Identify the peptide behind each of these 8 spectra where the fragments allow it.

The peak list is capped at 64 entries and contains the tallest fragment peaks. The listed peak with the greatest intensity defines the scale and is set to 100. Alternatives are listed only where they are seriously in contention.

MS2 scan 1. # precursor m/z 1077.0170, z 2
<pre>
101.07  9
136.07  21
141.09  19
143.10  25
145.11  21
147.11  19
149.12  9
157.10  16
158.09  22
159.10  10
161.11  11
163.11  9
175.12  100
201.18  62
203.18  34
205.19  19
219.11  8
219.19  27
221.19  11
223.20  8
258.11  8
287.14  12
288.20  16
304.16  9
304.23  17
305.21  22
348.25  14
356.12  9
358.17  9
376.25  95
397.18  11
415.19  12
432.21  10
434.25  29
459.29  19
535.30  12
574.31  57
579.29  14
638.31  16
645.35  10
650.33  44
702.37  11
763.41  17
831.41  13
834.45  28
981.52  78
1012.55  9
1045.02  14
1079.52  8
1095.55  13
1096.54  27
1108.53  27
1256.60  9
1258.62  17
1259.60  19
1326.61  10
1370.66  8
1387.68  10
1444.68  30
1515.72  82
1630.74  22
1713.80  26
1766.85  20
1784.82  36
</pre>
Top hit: [iTRAQ8plex]-AM[Oxidation]DAGQYN[Deamidated]FAIAFQER
Estimated confidence: 0.90
Also possible: [iTRAQ8plex]-AM[Oxidation]DAGQ[Deamidated]YNFAIAFQER, 0.05
The peaks do not settle the modification site.
Matched intensity: 60%
Observed mass: 2152.019 Da
Explained peaks (best match): imm(Q) (101.07), imm(Y) (136.07), y1-17 (158.09), y1 (175.12), FA internal (219.11), QE internal (258.11), y2-17 (287.14), y2 (304.16), tag ion (305.21), a1 (348.25), b1 (376.25), y3-17 (415.19), y3 (432.21), b2-64 (459.29), b3-64 (574.31), y4 (579.29), b3 (638.31), b4-64 (645.35), y5 (650.33), b5-64 (702.37), y6 (763.41), y7 (834.45), y8 (981.52), prec-64^2 (1045.02), y9-17 (1079.52), y9 (1096.54), y10 (1259.60), b10-64 (1326.61), y11-17 (1370.66), y11 (1387.68), y12 (1444.68), y13 (1515.72), y14 (1630.74)

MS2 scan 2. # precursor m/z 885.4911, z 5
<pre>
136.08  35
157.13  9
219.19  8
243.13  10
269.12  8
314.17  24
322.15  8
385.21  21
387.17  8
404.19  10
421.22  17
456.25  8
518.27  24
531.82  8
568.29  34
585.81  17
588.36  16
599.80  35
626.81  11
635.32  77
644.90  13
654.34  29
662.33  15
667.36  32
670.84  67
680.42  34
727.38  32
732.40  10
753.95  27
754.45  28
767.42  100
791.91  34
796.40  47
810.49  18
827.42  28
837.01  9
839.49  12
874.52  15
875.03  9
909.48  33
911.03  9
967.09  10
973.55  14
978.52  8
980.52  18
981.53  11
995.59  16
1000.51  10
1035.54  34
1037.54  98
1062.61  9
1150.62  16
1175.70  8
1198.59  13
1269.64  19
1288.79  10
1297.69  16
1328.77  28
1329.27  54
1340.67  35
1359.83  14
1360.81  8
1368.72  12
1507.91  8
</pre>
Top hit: [iTRAQ8plex]-FSDIPNGYAAIEAIPYAGK[iTRAQ8plex]LQLLAFIGALEVFVM[Oxidation]R picked at isotope +1
Estimated confidence: 0.85
Also possible: [iTRAQ8plex]-FSDIPNGYAAIEAIPYAGK[iTRAQ8plex]LQ[Deamidated]LLAFIGALEVFVM[Oxidation]R, 0.15
The 1 Da shift has two readings: isotope or deamidation.
Matched intensity: 53%
Observed mass: 4422.419 Da (M+1 peak)
Explained peaks (best match): imm(Y) (136.08), IE internal (243.13), PNG internal (269.12), AIE internal (314.17), y2 (322.15), AAIE internal (385.21), y3-17 (404.19), y3 (421.22), y4 (568.29), b3 (654.34), y5 (667.36), y13-18^2 (732.40), b4 (767.42), y6 (796.40), y7 (909.48), b6 (978.52), y8 (980.52), b7 (1035.54), y9 (1037.54), y10 (1150.62), b8 (1198.59), b9 (1269.64), y11 (1297.69), y21^2 (1328.77), y21^2 13C (1329.27), b10 (1340.67), y12 (1368.72)

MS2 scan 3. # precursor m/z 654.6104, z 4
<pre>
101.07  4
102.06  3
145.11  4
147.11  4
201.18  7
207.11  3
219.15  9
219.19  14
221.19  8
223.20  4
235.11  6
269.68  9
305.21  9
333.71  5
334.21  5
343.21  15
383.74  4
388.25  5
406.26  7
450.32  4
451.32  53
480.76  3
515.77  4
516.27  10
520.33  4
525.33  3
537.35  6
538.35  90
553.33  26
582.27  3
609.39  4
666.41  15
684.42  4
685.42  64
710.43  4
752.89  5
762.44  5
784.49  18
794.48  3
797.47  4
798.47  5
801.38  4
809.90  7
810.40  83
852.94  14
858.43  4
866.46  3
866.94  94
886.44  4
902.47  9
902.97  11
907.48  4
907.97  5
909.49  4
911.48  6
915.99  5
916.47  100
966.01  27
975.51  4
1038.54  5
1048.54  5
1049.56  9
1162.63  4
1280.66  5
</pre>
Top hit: [iTRAQ8plex]-TFIQDEIQ[Deamidated]SHDIVVFSK[iTRAQ8plex]
Estimated confidence: 0.95
Matched intensity: 81%
Observed mass: 2614.412 Da
Explained peaks: imm(Q) (101.07), imm(E) (102.06), FS-28 internal (207.11), FS internal (235.11), y2^2 (269.68), tag ion (305.21), y3-18^2 (334.21), y3^2 (343.21), y4-18^2 (383.74), b1 (406.26), y1 (451.32), y2-18 (520.33), a2 (525.33), y2 (538.35), b2 (553.33), b3 (666.41), y3 (685.42), b10^2 (752.89), y4 (784.49), b4 (794.48), b11^2 (810.40), b12-17^2 (858.43), b12^2 (866.94), y13-18^2 (902.47), y13-17^2 (902.97), b13-18^2 (907.48), b13-17^2 (907.97), b5 (909.49), y13^2 (911.48), b13^2 (916.47), b14^2 (966.01), y14^2 (975.51), b6 (1038.54), b8 (1280.66)

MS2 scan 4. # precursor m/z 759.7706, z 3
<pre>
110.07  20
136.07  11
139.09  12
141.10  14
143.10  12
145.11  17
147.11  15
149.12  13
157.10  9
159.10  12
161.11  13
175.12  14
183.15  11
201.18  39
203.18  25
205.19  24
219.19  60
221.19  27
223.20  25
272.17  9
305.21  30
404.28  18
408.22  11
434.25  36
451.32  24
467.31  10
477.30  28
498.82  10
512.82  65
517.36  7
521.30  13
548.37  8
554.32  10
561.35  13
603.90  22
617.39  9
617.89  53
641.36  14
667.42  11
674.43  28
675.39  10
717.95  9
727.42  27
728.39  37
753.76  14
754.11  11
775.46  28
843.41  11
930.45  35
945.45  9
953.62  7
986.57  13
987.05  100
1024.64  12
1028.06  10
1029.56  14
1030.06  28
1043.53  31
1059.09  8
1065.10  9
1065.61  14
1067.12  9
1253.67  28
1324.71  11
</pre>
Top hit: [iTRAQ8plex]-CLK[iTRAQ8plex]APILSDSSCK[iTRAQ8plex]
Estimated confidence: 0.99
Matched intensity: 38%
Observed mass: 2276.290 Da
Explained peaks: b1 (408.22), y1 (451.32), b3^2 (477.30), b4^2 (512.82), b2 (521.30), y2 (554.32), b5^2 (561.35), b6^2 (617.89), y3 (641.36), b7^2 (674.43), b8^2 (717.95), y4 (728.39), prec-18^3 (753.76), prec-17^3 (754.11), b9^2 (775.46), y5 (843.41), y6 (930.45), b3 (953.62), b4 (1024.64), y7 (1043.53), y9 (1253.67), y10 (1324.71)

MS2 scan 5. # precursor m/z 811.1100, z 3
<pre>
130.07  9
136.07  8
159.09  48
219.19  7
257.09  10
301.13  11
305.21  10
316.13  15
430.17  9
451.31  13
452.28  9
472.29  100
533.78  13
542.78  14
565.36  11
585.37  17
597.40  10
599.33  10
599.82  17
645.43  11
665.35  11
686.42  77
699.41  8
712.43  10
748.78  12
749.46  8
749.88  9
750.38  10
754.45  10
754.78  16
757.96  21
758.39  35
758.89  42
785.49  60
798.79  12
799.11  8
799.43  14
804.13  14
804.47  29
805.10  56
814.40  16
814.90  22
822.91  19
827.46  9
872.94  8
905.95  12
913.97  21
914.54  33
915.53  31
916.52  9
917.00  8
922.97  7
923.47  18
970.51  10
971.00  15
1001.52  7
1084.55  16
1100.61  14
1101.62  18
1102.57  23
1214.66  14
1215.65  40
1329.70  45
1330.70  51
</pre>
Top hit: [iTRAQ8plex]-FLFDSSTLNWEVTIPSIR picked at isotope +2
Estimated confidence: 0.99
Matched intensity: 47%
Observed mass: 2430.308 Da (M+2 peak)
Explained peaks: imm(W) (159.09), NW internal (301.13), WE internal (316.13), NWE internal (430.17), b1 (452.28), y4 (472.29), b2 (565.36), y5 (585.37), y6 (686.42), b3 (712.43), y7 (785.49), b4 (827.46), b6 (1001.52), b7-18 (1084.55), y9 (1100.61), y9 13C (1101.62), b7 (1102.57), y10 (1214.66), b8 (1215.65), b9 (1329.70), b9 13C (1330.70)

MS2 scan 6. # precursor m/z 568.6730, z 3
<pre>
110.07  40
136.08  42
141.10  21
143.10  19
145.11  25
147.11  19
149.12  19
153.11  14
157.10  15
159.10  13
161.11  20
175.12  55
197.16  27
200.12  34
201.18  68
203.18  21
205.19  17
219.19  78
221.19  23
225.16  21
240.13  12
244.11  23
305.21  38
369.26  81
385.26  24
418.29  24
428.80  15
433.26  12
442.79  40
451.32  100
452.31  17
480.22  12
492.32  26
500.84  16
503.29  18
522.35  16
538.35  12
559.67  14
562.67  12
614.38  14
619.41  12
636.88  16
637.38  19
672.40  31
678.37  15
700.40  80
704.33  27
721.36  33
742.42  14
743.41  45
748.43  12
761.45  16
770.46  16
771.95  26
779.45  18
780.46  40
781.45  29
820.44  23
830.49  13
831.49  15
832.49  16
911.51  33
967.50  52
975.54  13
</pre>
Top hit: [iTRAQ8plex]-K[iTRAQ8plex]FVW[Dioxidation]AAVSR
Estimated confidence: 0.90
Matched intensity: 26%
Observed mass: 1702.997 Da
Explained peaks: y1 (175.12), tag ion (305.21), b1^2 (369.26), b2^2 (442.79), b3^2 (492.32), y5 (503.29), prec-18^3 (562.67), b5^2 (636.88), b6^2 (672.40), y6-17 (704.33), y6 (721.36), y7 (820.44), y8 (967.50)

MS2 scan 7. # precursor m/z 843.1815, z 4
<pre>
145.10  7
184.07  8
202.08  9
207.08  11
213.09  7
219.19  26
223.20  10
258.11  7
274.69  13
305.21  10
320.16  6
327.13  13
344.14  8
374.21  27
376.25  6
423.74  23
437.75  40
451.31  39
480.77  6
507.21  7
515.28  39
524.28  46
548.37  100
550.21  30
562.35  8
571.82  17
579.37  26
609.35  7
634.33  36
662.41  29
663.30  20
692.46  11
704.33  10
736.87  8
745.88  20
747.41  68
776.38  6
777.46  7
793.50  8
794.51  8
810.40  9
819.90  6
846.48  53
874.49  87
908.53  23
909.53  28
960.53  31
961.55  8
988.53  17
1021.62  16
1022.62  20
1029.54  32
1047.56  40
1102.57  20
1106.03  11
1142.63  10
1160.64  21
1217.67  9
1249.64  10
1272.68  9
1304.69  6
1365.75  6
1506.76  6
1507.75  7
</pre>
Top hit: [iTRAQ8plex]-AEEIVNSLGSDAM[Oxidation]LLQQFNNPDNPK[iTRAQ8plex] picked at isotope +1
Estimated confidence: 0.50
Also possible: [iTRAQ8plex]-AEEIVNSLGSDAM[Oxidation]LLQ[Deamidated]QFNNPDNPK[iTRAQ8plex], 0.30; [iTRAQ8plex]-AEEIVNSLGSDAM[Oxidation]LLQQ[Deamidated]FNNPDNPK[iTRAQ8plex], 0.20
The 1 Da shift has two readings: isotope or deamidation.
Observed mass: 3368.697 Da (M+1 peak)
Explained peaks (best match): NS-18 internal (184.07), NS internal (202.08), PD internal (213.09), y2^2 (274.69), tag ion (305.21), NPD internal (327.13), M[Oxidation]LL internal (374.21), b1 (376.25), y5^2 (437.75), y1 (451.31), y2 (548.37), b3 (634.33), y3 (662.41), b4 (747.41), b5 (846.48), y5 (874.49), b6 (960.53), y6 (988.53), b7-18 (1029.54), b7 (1047.56), y7 (1102.57), b8-18 (1142.63), b8 (1160.64), b9 (1217.67), y8 (1249.64), b10 (1304.69)

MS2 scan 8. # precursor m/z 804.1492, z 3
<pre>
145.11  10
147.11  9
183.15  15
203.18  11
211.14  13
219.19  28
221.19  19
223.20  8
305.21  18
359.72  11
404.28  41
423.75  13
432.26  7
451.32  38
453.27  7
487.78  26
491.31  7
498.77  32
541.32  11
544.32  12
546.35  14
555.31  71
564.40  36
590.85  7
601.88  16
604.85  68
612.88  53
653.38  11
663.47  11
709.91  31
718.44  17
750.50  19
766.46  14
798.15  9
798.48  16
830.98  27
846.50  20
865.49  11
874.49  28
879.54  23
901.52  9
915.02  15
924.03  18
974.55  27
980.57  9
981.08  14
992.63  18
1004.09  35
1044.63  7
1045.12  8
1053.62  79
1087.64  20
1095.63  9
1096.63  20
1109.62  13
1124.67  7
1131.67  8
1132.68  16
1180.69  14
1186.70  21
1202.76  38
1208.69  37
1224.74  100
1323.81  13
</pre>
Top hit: [iTRAQ8plex]-VSNLQQLVPLLESVIK[iTRAQ8plex] with a sodium ion in place of a proton (+21.982 Da) (unlocalised)
Estimated confidence: 0.90
Observed mass: 2409.426 Da
Explained peaks: tag ion (305.21), b1 (404.28), y1 (451.32), b2 (491.31), y2 (564.40), y8^2 (612.88), y3 (663.47), b4 (718.44), y4 (750.50), prec-18^3 (798.15), prec-17^3 (798.48), b5 (846.50), y5 (901.52), b6 (974.55), y15^2 (1004.09), b7 (1087.64), b8 (1186.70), y8 (1224.74), y9 (1323.81)

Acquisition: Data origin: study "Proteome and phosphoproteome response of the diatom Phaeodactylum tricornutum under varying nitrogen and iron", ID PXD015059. The sample comes from Phaeodactylum tricornutum. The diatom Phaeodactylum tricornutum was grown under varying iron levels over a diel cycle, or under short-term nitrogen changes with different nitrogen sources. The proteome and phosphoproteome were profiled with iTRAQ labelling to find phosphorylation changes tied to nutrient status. The peptides result from digestion with trypsin. Instrument of acquisition: LTQ Orbitrap Velos.